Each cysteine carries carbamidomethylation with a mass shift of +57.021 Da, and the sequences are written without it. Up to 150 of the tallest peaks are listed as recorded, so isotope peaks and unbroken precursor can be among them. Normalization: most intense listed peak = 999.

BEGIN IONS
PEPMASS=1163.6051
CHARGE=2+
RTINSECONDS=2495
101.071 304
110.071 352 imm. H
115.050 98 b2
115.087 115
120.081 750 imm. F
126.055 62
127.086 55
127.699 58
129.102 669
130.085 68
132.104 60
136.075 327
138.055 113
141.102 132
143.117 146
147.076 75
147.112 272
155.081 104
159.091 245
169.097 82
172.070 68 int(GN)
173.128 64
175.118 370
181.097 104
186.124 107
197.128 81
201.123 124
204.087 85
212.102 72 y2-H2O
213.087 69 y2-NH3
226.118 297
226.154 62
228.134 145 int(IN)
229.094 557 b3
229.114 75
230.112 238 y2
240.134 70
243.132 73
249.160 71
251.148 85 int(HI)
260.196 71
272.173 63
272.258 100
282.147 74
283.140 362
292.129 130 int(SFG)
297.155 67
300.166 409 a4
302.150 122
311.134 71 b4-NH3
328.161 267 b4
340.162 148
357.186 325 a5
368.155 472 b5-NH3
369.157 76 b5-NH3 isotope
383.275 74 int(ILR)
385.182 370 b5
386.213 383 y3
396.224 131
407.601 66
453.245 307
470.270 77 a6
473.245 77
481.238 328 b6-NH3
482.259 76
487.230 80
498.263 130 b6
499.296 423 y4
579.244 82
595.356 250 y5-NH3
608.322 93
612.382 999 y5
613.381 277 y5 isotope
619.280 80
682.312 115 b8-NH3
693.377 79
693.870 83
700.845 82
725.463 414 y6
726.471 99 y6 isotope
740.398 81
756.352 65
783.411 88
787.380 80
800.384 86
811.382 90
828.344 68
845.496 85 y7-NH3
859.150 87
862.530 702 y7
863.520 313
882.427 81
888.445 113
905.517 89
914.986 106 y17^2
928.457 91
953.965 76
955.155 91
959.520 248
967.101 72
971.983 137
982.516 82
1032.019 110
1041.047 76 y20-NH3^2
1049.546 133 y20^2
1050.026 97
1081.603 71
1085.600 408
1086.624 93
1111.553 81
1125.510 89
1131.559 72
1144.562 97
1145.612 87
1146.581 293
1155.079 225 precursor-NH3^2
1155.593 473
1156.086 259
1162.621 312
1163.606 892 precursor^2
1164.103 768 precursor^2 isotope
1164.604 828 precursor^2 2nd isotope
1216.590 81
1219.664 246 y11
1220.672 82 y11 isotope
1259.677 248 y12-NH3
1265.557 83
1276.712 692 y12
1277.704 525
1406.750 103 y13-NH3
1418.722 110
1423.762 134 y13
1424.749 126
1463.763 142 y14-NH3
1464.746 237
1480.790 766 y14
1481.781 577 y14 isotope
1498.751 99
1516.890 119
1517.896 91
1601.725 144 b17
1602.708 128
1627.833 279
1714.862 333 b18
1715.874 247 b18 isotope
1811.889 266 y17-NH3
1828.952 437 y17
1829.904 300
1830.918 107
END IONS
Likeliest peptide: GGNVGINSFGFGGSNVHIILRPN
P(correct): 99%
PTMs: none
Chemical formula: C103H160N32O30
Theoretical neutral mass: 2325.1978 Da
Explained intensity: 55%
Bond coverage: 15 of 22
Protein match: Fatty acid synthase (FASN, P49327)
Order taken from the database: N7-F9, G13-V16, P22-N23

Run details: Taxonomy: Homo sapiens. The sample: run type: fraction series; strain: MHCC97H; material: cells; health: hepatocellular carcinoma; method: Q Exactive, data-dependent LC-MS/MS. Fragmentation = HCD.